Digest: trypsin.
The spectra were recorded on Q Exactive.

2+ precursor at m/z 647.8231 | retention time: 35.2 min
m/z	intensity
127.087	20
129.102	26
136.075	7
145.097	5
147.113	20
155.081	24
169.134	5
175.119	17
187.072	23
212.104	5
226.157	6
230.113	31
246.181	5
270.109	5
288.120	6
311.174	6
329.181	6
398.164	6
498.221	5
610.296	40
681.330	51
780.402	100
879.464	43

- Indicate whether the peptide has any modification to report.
  No, none.

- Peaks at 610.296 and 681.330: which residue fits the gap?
  The spacing comes out at 71.034. That corresponds to alanine (A), residue mass 71.037.

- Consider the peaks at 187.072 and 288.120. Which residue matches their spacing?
  The gap is 101.048, which matches threonine (T), residue mass 101.048.

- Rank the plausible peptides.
  1. GETQVVAGTNYR - 99%

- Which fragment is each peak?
  136.08 immonium Y, 175.12 y1, 187.07 b2, 212.10 internal TQ-H2O, 230.11 internal TQ, 270.11 b3-H2O, 288.12 b3, 311.17 internal TQV-H2O, 329.18 internal TQV, 398.16 b4-H2O, 498.22 b5-NH3, 610.30 y5, 681.33 y6, 780.40 y7, 879.46 y8